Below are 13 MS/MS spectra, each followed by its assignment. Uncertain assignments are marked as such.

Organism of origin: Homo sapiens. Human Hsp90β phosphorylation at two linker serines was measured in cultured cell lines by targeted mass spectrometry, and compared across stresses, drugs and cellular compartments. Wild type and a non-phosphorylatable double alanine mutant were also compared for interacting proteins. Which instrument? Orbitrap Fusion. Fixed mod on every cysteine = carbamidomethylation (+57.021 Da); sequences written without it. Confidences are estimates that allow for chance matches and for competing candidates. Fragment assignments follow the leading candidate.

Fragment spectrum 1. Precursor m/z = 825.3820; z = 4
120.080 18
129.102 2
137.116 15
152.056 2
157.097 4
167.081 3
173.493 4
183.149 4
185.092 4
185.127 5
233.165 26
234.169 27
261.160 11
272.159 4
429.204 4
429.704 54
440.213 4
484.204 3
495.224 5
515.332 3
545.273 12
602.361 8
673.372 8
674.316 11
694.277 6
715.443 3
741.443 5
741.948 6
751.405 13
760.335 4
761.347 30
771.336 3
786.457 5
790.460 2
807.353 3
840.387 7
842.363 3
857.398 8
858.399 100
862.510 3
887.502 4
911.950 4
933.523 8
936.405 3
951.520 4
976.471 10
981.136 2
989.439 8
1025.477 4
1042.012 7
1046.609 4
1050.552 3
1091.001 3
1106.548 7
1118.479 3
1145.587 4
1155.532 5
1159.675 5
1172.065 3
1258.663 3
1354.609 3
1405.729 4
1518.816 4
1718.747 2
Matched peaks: y1 185.127, y2 272.159, y4 545.273, y5 674.316, y6 761.347, y7 858.399, y7^2 429.704, y8 989.439, y8^2 495.224, y9 1118.479, y25^4 760.335, b2 261.160, b8 933.523, b9 1046.609, b12 1405.729, b13 1518.816, b19^2 1155.532, y7-H2O 840.387, b13-NH3^2 751.405, b19-H3PO4^2 1106.548, b20-H3PO4^2 1172.065, a2 233.165, int(PS-CO) 157.097, int(PS-H2O) 167.081, int(PS) 185.092, int(PK[+8.0142]) 234.169, int(PNLD) 440.213, int(PK[+8.0142]PNLD) 673.372, immonium F 120.080
Call: IFPK[+8.0142]PNLDITEEIK[+8.0142]EDS[+79.9663]DEMPSECISR[+10.0083]
Conf.: good
Also possible: IFPK[+8.0142]PNLDIT[+79.9663]EEIK[+8.0142]EDSDEMPSECISR[+10.0083] (speculative)
Too few site-determining ions to place the modification firmly.

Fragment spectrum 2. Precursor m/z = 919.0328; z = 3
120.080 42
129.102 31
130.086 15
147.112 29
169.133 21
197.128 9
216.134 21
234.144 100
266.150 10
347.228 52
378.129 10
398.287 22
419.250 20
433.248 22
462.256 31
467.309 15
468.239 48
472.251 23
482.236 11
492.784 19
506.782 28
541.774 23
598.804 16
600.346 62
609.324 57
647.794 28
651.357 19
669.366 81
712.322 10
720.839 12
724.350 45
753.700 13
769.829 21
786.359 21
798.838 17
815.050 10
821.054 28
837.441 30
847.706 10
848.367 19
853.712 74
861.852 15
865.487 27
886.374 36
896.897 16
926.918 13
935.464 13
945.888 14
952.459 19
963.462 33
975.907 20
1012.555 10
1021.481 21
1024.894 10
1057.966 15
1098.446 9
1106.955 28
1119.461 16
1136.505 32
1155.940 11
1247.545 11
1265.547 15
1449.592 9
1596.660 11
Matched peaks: y1 147.112, y2 234.144, y3 347.228, y4 462.256, y5 609.324, y6 724.350, y7 837.441, y8 952.459, y9 1119.461, b4 472.251, b5 600.346, b8 963.462, b8^2 482.236, y1-H2O 129.102, y1-NH3 130.086, y2-H2O 216.134, y9-H3PO4 1021.481, y10-H3PO4 1136.505, y11-H3PO4 1265.547, y16-H3PO4^2 945.888, b6-H3PO4 669.366, b8-H3PO4 865.487, b8-H3PO4^2 433.248, b9-H3PO4 1012.555, b9-H3PO4^2 506.782, b11-H3PO4^2 647.794, b12-H3PO4^2 712.322, b13-H3PO4^2 769.829, b17-H3PO4^2 1024.894, b19-H3PO4^2 1155.940, a8 935.464, prec-H3PO4^3 886.374, int(PV-CO) 169.133, int(PV) 197.128, int(DFD) 378.129, int(LRK) 398.287, immonium F 120.080
Call: SDLRKS[+79.9663]PVFS[+79.9663]DEDS[+79.9663]DLDFDISK
Conf.: firm

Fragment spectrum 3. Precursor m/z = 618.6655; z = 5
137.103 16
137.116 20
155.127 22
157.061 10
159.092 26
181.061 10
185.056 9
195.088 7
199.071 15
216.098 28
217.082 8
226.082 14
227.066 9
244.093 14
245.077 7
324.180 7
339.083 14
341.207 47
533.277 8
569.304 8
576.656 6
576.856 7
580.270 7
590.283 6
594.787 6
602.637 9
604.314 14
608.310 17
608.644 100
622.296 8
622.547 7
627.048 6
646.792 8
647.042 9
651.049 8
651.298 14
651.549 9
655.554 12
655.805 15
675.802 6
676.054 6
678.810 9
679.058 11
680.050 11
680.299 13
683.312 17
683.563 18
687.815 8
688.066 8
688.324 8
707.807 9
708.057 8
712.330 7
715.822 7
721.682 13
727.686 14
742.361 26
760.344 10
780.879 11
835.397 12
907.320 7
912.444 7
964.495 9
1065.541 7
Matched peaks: nothing assigned
Call: no peptide assigned

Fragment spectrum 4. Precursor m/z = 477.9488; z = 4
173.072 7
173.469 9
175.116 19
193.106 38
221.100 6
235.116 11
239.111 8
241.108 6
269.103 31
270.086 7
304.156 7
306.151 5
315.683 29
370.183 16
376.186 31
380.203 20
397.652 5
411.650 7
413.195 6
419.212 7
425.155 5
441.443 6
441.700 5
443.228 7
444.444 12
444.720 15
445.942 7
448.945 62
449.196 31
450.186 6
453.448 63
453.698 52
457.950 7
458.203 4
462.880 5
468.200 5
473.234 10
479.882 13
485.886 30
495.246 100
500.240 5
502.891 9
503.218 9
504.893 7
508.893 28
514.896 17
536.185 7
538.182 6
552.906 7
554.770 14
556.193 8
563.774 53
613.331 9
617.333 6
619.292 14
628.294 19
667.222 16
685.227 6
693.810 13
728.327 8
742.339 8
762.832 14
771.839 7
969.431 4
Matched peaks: y1 175.116, y2 304.156, y5^2 315.683, y6^2 380.203, y7^2 444.720, y8^2 495.246, y9^2 563.774, y9^3 376.186, y10^2 628.294, y11^2 693.810, y11^3 462.880, b2 269.103, y3-NH3 443.228, y5-NH3 613.331, y9-H2O^2 554.770, y10-H2O^2 619.292, y12-H3PO4^2 728.327, y13-H3PO4^2 771.839, b4-H3PO4 425.155, b5-H3PO4 556.193, b6-H3PO4 685.227, b7-H3PO4^2 411.650, a2 241.108, prec-H3PO4^4 453.448, int(HT-H2O) 221.100, int(HT) 239.111, prec-H3PO4^4 isotope 453.698
Call: HMSS[+79.9663]MEHTEEGLRER
Conf.: tentative
Also possible: HMS[+79.9663]SMEHTEEGLRER (speculative)
Too few site-determining ions to place the modification firmly.

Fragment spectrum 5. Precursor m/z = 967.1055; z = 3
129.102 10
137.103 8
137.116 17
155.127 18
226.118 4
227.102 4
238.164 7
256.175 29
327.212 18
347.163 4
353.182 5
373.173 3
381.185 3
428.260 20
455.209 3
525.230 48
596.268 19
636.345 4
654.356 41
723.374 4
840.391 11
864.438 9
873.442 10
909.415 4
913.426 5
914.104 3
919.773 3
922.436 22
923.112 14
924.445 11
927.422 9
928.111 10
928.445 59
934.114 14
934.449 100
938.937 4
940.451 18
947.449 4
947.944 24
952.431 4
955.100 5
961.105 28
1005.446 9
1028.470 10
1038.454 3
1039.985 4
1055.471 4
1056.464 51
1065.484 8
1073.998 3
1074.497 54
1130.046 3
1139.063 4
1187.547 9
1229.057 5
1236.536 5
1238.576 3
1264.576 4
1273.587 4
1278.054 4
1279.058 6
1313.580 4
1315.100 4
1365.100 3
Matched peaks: y1 155.127, y2 256.175, y3 327.212, y4 428.260, y6 654.356, y9 1005.446, y17^2 922.436, b3 353.182, b5 525.230, b6 596.268, b7^2 347.163, b8 840.391, b9 927.422, b10 1056.464, b18^2 947.944, b20^2 1039.985, b23^2 1236.536, y1-H2O 137.116, y2-H2O 238.164, y6-H2O 636.345, y7-H3PO4 723.374, y17-H3PO4^2 873.442, y17-H2O^2 913.426, y22-H3PO4^2 1139.063, b9-H2O 909.415, b9-H2O^2 455.209, b10-H2O 1038.454, b18-H2O^2 938.937, b21-H3PO4^2 1074.497, b23-H3PO4^2 1187.547, b24-H2O^2 1278.054, b25-H3PO4^2 1273.587, b25-H2O^2 1313.580, a10 1028.470, prec-H3PO4^3 934.449, prec-H2O^3 961.105, int(EP) 227.102
Call: R[+10.0083]GEGDAPFSEPGTTSTQR[+10.0083]PSS[+79.9663]PETATK[+8.0142]
Conf.: firm

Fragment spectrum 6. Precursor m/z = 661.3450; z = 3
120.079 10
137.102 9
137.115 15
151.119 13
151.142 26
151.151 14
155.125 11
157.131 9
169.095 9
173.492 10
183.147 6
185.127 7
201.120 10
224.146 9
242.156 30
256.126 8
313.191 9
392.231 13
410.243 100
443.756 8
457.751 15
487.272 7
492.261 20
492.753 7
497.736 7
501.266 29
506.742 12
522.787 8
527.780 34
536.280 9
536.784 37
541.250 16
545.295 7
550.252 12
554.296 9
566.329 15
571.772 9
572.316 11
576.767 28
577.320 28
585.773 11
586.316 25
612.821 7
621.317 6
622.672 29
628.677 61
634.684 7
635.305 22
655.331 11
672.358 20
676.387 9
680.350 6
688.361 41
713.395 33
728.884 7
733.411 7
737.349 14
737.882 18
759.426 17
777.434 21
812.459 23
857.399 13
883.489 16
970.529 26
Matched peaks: y1 155.125, y2 242.156, y3 313.191, y4 410.243, y6 566.329, y7 713.395, y8 812.459, y9 883.489, y10 970.529, y11^2 554.296, b8^2 506.742, b9^2 550.252, b10^2 585.773, b11^2 635.305, b13^2 737.349, y1-H2O 137.115, y2-H2O 224.146, y4-H2O 392.231, y11-H2O^2 545.295, b5-H3PO4 577.320, b6-H3PO4 676.387, b7-H3PO4 777.434, b7-H2O 857.399, b8-H3PO4^2 457.751, b8-H2O^2 497.736, b9-H3PO4^2 501.266, b9-H2O^2 541.250, b10-H3PO4^2 536.784, b10-H2O^2 576.767, b11-H3PO4^2 586.316, b13-H3PO4^2 688.361, prec-H3PO4^3 628.677, prec-H2O^3 655.331, int(PA) 169.095, int(VT) 201.120, int(PAS) 256.126, immonium F 120.079
Call: R[+10.0083]ILS[+79.9663]DVTHSAVFGVPASK[+8.0142]
Conf.: firm

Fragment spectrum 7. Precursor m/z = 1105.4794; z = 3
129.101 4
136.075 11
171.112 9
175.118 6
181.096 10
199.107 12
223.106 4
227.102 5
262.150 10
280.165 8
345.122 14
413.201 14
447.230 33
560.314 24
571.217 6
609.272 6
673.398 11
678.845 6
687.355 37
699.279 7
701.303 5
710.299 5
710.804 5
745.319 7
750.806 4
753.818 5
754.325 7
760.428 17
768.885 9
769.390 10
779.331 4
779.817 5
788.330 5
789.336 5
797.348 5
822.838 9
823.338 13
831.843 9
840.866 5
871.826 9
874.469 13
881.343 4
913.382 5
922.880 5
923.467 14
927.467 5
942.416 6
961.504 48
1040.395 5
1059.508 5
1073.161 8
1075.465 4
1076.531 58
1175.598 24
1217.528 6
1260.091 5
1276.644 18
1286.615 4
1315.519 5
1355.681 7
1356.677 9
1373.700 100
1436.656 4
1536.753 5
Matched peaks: y1 175.118, y2 262.150, y4 447.230, y5 560.314, y6 673.398, y7 760.428, y8 874.469, y9 961.504, y10 1076.531, y11 1175.598, y12 1276.644, y13 1373.700, y13^2 687.355, y14 1536.753, y14^2 768.885, y26^2 1436.656, b9 1040.395, b11 1315.519, y10-NH3 1059.508, y13-H2O 1355.681, y13-NH3 1356.677, y13-NH3^2 678.845, b4-H3PO4 345.122, b6-H3PO4 571.217, b7-H3PO4 699.279, b9-H3PO4 942.416, b11-H3PO4 1217.528, b11-H3PO4^2 609.272, b13-H3PO4^2 710.299, b14-H3PO4^2 753.818, int(LG) 171.112, int(PT-H2O) 181.096, int(PT) 199.107, int(PE) 227.102, int(PTVD) 413.201, immonium Y 136.075, b13-H3PO4^2 isotope 710.804, b14-H3PO4^2 isotope 754.325, y14^2 isotope 769.390
Call: SGMS[+79.9663]PEQSRFQSDSSSYPTVDSNSLLGQSR
Conf.: good
Also possible: S[+79.9663]GMSPEQSRFQSDSSSYPTVDSNSLLGQSR (speculative)
Too few site-determining ions to place the modification firmly.

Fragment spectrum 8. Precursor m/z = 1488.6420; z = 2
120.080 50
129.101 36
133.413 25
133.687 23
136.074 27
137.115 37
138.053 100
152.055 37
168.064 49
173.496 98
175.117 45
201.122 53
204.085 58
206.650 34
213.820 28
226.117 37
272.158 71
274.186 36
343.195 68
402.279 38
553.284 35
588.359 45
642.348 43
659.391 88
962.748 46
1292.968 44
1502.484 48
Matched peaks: nothing assigned
Call: unknown

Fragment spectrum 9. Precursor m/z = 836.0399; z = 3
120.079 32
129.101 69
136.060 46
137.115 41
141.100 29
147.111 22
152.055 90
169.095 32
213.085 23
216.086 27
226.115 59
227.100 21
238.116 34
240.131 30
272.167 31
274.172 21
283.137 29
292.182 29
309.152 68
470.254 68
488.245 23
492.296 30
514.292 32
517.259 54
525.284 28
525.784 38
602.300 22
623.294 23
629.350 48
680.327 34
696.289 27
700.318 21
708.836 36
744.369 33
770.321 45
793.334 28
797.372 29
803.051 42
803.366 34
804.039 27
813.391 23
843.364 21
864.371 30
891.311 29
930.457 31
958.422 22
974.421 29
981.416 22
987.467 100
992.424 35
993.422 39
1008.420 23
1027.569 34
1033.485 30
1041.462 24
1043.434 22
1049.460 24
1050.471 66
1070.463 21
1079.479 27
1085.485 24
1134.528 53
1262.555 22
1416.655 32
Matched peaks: y2 292.182, y4 492.296, y5 629.350, y6 744.369, y7 930.457, y8 987.467, y9 1134.528, y11^2 680.327, y12 1416.655, y12^2 708.836, y20^2 1050.471, b2 169.095, b3 240.131, b10 891.311, y1-H2O 137.115, y2-H2O 274.172, y10-NH3^2 623.294, y12-NH3^2 700.318, y19-NH3^2 993.422, y20-H2O^2 1041.462, b4-H3PO4 309.152, b10-H3PO4 793.334, b11-H3PO4 864.371, b12-H3PO4 992.424, b13-H3PO4 1049.460, a2 141.100, prec-H3PO4^3 803.366, int(PQ) 226.115, int(QGP) 283.137, immonium F 120.079
Call: APAS[+79.9663]PGAGSDAQGPQFGWDHSLHK[+8.0142]
Conf.: good

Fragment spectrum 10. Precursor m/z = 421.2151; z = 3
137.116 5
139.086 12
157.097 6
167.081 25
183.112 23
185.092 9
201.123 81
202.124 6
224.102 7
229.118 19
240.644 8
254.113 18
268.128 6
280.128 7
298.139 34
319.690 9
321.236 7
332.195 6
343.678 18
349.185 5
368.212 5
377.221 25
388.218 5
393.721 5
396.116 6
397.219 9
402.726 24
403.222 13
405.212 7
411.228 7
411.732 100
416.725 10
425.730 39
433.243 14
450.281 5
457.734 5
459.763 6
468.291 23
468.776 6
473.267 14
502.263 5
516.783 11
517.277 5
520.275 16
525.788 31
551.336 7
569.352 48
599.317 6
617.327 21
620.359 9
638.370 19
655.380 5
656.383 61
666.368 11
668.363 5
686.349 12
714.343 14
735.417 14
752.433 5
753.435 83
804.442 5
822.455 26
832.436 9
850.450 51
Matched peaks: y2 321.236, y4 569.352, y5 656.383, y6 753.435, y6^2 377.221, b2 229.118, y1-H2O 137.116, y4-H2O 551.336, y5-H2O 638.370, y5-H2O^2 319.690, y6-H2O^2 368.212, y7-H3PO4 822.455, y7-H3PO4^2 411.732, y9-H3PO4^2 525.788, a2 201.123, int(PS-CO) 157.097, int(PS-H2O) 167.081, int(PS) 185.092, int(DIS[+79.9663]) 396.116, int(STFR[+10.0083]) 502.263, int(PSTFR[+10.0083]) 599.317, a2 isotope 202.124
Call: IDIS[+79.9663]PSTFR[+10.0083]K[+8.0142]
Conf.: firm

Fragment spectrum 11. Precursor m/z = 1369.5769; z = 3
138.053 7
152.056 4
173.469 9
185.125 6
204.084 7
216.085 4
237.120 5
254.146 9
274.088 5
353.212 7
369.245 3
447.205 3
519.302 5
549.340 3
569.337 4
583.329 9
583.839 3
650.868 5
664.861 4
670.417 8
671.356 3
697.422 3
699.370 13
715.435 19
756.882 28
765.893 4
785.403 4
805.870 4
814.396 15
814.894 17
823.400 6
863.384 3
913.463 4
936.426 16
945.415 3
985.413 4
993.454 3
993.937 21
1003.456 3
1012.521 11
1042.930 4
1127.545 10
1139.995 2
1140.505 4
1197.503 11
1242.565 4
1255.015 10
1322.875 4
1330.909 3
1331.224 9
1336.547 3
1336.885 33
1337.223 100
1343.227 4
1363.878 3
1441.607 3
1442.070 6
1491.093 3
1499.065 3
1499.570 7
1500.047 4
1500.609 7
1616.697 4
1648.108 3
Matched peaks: y1 185.125, y3 369.245, y6 671.356, y7 785.403, y8 913.463, y9 1012.521, y10 1127.545, y11 1242.565, y27^2 1648.108, b2 254.146, b3 353.212, b5 549.340, b6 715.435, b9^2 519.302, b10^2 583.329, b11^2 664.861, b13^2 805.870, b14^2 863.384, b16^2 985.413, b17^2 1042.930, b2-NH3 237.120, b6-H2O 697.422, b12-H3PO4^2 699.370, b13-H3PO4^2 756.882, b14-H3PO4^2 814.396, b16-H3PO4^2 936.426, b17-H3PO4^2 993.937, b19-H3PO4^2 1139.995, b20-H3PO4^2 1197.503, b21-H3PO4^2 1255.015, b25-H3PO4^2 1499.065, prec-H3PO4^3 1336.885, prec-NH3^3 1363.878, b10^2 isotope 583.839, b14-H3PO4^2 isotope 814.894, b19-H3PO4^2 isotope 1140.505, prec-H3PO4^3 isotope 1337.223, b25-H3PO4^2 isotope 1499.570, b25-H3PO4^2 2nd isotope 1500.047
Call: SR[+10.0083]VPVR[+10.0083]PPQQYS[+79.9663]DDEDDYEDDEEDDVQNTNSALR[+10.0083]
Conf.: firm

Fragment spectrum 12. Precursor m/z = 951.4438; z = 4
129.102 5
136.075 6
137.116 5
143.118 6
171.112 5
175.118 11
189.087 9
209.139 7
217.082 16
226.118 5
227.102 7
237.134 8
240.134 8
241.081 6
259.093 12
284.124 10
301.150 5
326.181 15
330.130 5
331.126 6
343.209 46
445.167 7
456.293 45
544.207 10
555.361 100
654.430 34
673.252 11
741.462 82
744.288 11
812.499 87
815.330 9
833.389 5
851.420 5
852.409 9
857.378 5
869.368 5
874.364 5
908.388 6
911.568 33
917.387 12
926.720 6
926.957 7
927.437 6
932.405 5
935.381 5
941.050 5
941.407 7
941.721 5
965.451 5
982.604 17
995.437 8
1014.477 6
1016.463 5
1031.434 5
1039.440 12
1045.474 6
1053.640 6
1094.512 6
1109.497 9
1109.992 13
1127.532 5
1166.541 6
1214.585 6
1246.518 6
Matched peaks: nothing assigned
Call: no reliable match

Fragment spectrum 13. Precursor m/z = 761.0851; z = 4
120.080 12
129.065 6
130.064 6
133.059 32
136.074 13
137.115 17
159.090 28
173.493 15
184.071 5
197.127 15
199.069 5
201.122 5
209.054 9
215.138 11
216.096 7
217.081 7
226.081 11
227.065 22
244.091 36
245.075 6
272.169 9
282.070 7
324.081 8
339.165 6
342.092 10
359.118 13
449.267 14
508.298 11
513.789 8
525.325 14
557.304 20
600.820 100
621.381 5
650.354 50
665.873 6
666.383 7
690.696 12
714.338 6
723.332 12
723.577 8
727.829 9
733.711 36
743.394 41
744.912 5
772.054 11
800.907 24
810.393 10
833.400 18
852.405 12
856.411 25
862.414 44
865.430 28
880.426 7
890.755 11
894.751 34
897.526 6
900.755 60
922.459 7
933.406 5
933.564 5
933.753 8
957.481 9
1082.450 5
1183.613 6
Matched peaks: y2 272.169, y4 525.325, y8 897.526, y8^2 449.267, y9^2 513.789, y10^2 557.304, y11^2 600.820, y12^2 650.354, y13^2 743.394, y14^2 800.907, y15^2 865.430, y17^2 957.481, y18^3 690.696, y19^3 733.711, y20^3 772.054, y21^3 810.393, y24^3 933.406, b2 244.091, b3 359.118, y4-NH3 508.298, y5-NH3 621.381, y11-NH3 1183.613, b2-H2O 226.081, b2-NH3 227.065, b3-NH3 342.092, a2 216.096, int(SE-H2O) 199.069, int(SE) 217.081, int(DE) 245.075, immonium W 159.090, y24^3 isotope 933.753
Call: DQDSS[+79.9663]DDERALEDWVSSETSALPRPR
Conf.: tentative
Also possible: DQDS[+79.9663]SDDERALEDWVSSETSALPRPR (tentative)
Too few site-determining ions to place the modification firmly.